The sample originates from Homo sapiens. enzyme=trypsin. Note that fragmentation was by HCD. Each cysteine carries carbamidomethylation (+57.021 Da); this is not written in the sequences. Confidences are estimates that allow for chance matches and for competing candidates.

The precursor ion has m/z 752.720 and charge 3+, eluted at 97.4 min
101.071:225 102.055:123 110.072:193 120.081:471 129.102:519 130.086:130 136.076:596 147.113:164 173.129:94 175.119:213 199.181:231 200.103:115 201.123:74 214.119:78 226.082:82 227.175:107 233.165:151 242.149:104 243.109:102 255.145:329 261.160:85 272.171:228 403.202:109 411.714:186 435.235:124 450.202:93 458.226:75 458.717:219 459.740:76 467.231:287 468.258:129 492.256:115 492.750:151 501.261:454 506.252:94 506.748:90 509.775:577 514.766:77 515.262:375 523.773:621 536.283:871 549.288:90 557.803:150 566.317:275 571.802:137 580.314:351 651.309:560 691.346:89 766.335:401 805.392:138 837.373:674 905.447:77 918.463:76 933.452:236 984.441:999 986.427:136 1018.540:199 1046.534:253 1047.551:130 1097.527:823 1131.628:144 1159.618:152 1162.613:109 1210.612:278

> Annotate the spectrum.
imm. Q (101.071), imm. E (102.055), imm. F (120.081), imm. Y (136.076), y1 (175.119), int. LI-CO (199.181), int. LI (227.175), int. IF-CO (233.165), int. QL (242.149), int. NQ (243.109), y2-NH3 (255.145), int. IF (261.160), y2 (272.171), b6++ (403.202), y3 (435.235), b7-H2O++ (458.226), b7-NH3++ (458.717), b7++ (467.231), b8-H2O++ (514.766), b8-NH3++ (515.262), b8++ (523.773), y4 (536.283), b9-NH3++ (571.802), b9++ (580.314), y5 (651.309), b5 (691.346), y6 (766.335), b6 (805.392), y7 (837.373), b7 (933.452), y8 (984.441), a8 (1018.540), b8 (1046.534), y9 (1097.527), a9 (1131.628), b9 (1159.618), y10 (1210.612)

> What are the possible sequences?
YKRNENQLIIFADDTYPR
ID confidence: 99%

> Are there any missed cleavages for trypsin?
Yes; the enzyme missed 2, after K2 and R3.

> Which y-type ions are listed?
y1, y2, y3, y4, y5, y6, y7, y8, y9 and y10.

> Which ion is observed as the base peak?
The identity of the m/z 984.441 peak is y8: the last 8 residues (FADDTYPR), charge 1+.

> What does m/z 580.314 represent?
The signal at m/z 580.314 corresponds to b9++, namely the first 9 residues (YKRNENQLI), charge 2+.